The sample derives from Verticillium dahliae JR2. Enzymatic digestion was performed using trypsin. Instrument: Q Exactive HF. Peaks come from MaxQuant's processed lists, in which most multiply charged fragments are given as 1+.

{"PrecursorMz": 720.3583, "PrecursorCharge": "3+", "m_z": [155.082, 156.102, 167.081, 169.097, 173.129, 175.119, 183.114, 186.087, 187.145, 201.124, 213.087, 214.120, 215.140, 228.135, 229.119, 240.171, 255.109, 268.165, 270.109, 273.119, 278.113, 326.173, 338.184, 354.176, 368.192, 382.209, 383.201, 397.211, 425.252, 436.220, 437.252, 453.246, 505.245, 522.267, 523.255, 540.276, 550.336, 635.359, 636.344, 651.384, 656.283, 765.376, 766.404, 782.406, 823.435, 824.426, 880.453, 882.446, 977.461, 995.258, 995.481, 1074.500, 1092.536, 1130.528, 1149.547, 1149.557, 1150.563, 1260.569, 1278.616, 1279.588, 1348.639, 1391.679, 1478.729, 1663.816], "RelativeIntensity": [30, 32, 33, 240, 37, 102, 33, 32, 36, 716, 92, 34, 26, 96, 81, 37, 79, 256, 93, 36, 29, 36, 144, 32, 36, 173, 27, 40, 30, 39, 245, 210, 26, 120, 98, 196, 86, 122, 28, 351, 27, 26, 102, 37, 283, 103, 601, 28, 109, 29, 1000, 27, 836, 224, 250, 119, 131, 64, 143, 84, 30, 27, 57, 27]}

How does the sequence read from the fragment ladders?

For precursor m/z 720.3583 and charge 3+: neutral mass 2158.053 Da.

Reading from the C-terminal end, the y series starts at water plus a proton (19.018):
y1 175.119: +156.101 = R
y2 338.184: +163.065 = Y
y3 437.252: +99.068 = V
y4 550.336: +113.084 = L/I
y5 651.384: +101.048 = T
y6 766.404: +115.020 = D
y7 823.435: +57.031 = G
y8 880.453: +57.018 = G
y9 995.481: +115.028 = maybe D
y10 1092.536: +97.055 = P
y11 1149.557: +57.021 = G
y13 1391.679: +242.122 = a gap, perhaps E + L/I, or K + N
y14 1478.729: +87.050 = S
y16 1663.816: +185.087 = a gap, perhaps A + N, or G + Q
Beyond the last y ion, up to the whole peptide (MH+): 495.24 = a gap that this step does not resolve

Starting from a proton (1.007), the b series reads from the N-terminus:
b2 229.119: +228.112 = a gap, perhaps D + L/I, or E + V, or M + P
b3 326.173: +97.054 = P
b4 397.211: +71.038 = A

The complement of y 1663.816 lies 99.04 from b 397.211: V

These singly charged ions give only part of the sequence: [228.112]PAV[185.087]S[242.122]GP[115.028]GGDTLVYR. L stands for leucine or isoleucine, which have the same mass.

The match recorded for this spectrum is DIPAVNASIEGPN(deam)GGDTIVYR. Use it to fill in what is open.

DI accounts for the 228.112 gap (calc. 228.111).
NA accounts for the 185.087 gap (calc. 185.080).
IE accounts for the 242.122 gap (calc. 242.127).
N(deam) accounts for the 115.028 gap (calc. 115.027).
Whole peptide: calculated 2158.054 Da, measured 2158.053.

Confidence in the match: high
Assigned peaks:
ion	m/z
y(9)	995.481
y(10)	1092.536
a(2)	201.124
y(8)	880.453
y(5)	651.384
y(7)	823.435
int(PAV)	268.165
y(3)	437.252
int(PA)	169.097
int(PAVNA)	453.246
int(PAVNAS)	540.276
int(PAVN)	382.209
y(2)	338.184
y(11)+i	1150.563
y(11)	1149.557
y(9)-H2O	977.461
y(6)	766.404
y(1)	175.119
int(GPN(deam))	270.109
int(PN(deam))	213.087
y(4)	550.336
b(2)	229.119
int(NAS-H2O)	255.109
y(14)	1478.729
b(4)	397.211
int(TI-CO)	187.145
int(NAS)	273.119
b(3)	326.173
int(VN)	214.120
int(NA)	186.087
int(GP)	155.082
y(13)	1391.679
y(16)	1663.816
int(TI)	215.140